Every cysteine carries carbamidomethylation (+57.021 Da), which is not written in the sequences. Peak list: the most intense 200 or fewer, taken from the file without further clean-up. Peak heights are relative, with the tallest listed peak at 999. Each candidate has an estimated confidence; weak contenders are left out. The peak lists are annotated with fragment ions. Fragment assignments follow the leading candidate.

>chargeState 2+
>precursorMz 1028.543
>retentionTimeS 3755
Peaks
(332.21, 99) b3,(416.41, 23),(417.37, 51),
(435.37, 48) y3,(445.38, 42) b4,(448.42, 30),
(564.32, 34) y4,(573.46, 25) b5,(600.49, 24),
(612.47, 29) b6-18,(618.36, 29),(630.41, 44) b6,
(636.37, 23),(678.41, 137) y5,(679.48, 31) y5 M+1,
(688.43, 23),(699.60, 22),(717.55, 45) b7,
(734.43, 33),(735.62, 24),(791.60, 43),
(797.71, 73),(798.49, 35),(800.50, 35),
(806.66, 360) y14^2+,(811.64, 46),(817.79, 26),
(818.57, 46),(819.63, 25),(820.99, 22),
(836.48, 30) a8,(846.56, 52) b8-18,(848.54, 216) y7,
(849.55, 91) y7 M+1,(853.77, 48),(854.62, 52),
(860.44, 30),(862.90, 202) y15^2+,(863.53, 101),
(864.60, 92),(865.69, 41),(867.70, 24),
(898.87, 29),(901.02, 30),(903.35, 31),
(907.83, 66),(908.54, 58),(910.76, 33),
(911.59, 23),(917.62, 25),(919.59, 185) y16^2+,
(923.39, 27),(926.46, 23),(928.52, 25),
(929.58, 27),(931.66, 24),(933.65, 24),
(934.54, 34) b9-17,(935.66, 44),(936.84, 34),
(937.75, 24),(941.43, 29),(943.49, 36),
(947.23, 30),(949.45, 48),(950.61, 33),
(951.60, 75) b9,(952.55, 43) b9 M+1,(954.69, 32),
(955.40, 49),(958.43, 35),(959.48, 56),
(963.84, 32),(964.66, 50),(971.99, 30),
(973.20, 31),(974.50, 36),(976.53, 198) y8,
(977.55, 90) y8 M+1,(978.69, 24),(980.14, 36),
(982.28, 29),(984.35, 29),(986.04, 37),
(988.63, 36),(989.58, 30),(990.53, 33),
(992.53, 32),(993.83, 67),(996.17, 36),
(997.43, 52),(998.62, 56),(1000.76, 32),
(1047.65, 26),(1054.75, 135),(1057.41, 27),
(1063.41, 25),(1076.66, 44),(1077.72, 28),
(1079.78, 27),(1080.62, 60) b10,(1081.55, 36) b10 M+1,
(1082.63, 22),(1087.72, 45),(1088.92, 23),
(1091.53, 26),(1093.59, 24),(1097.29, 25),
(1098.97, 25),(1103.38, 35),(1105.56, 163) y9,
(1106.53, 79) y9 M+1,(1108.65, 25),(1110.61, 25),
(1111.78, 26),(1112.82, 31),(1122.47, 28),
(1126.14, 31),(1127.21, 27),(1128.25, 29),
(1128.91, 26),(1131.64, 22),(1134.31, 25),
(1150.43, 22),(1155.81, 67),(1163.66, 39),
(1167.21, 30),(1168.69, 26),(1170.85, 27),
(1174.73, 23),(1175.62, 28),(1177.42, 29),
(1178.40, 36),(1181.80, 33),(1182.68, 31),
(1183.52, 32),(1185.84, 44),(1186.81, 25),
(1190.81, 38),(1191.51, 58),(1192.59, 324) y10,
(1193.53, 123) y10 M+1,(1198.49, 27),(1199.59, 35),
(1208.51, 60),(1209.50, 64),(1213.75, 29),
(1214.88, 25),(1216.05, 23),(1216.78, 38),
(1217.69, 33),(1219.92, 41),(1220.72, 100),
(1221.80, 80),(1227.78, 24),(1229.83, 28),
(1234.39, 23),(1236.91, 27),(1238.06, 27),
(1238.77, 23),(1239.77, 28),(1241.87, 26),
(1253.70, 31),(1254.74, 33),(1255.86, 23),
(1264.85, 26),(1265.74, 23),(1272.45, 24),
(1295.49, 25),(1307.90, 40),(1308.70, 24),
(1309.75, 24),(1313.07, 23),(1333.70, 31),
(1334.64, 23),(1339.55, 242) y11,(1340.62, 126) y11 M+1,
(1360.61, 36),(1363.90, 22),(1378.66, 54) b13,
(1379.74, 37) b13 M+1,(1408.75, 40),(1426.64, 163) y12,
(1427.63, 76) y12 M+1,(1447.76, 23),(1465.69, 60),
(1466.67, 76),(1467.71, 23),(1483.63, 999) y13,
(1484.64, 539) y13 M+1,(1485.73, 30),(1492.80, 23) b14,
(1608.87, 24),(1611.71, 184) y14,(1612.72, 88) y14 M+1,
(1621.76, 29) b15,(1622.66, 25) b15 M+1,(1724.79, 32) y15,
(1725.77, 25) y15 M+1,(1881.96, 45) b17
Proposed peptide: FALLKGSFSEQGINEFLR [secure]
Modified residues: none
Calculated mass: 2055.0789 Da
Order taken from the database: F1-A2, G12-I13, F16-L17

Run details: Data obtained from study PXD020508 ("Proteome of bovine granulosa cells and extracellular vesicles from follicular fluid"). The sample derives from Bos taurus. Protease for the digest: trypsin. Which instrument? LTQ Orbitrap Velos. Low-resolution MS/MS; allow 0.5 m/z on fragment masses.